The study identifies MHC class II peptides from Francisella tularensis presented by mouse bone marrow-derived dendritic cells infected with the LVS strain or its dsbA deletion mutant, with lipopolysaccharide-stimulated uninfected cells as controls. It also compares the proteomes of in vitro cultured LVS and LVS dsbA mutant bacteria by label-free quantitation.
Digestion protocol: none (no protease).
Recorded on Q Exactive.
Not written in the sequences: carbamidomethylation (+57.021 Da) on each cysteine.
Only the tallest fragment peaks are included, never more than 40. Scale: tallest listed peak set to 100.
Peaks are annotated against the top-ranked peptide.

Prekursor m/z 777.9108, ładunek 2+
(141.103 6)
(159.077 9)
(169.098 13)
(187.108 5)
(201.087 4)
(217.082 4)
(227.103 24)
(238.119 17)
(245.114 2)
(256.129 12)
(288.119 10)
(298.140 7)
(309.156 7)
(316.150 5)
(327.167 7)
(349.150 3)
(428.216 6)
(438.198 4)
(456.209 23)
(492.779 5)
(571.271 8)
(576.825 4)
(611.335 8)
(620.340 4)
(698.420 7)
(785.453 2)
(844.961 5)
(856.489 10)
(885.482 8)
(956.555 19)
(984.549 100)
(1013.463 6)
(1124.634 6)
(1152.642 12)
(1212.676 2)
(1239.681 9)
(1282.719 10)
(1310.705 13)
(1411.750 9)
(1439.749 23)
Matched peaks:
159.077	int. SA
169.098	b2-H2O
187.108	b2
201.087	int. AE
217.082	int. SE
227.103	y2-H2O
238.119	int. PAS-H2O
245.114	y2
256.129	int. PAS
288.119	int. SAE
298.140	b3-H2O
316.150	b3
327.167	int. PASA
456.209	y5-H2O
492.779	b9(2+)
571.271	y6
576.825	b11(2+)
611.335	b12-H2O(2+)
620.340	b12(2+)
698.420	b6
785.453	b7
856.489	b8
956.555	a9
984.549	b9
1152.642	b11
1239.681	b12
1282.719	a13
1310.705	b13
1411.750	a14
1439.749	b14
Interpretation: VSELLRSAQPASAEP (0.99)
PTMs: none | Precursor mass error: +1.4 ppm | Cleavages seen: 10 of 14 | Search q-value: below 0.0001 | Protein match: Talin-1 (Tln1, P26039) | Residues: 619-633 | Precursor neutral mass: 1553.807 Da | Stretches of unproven order: V1-S2, L4-R6, P10-A11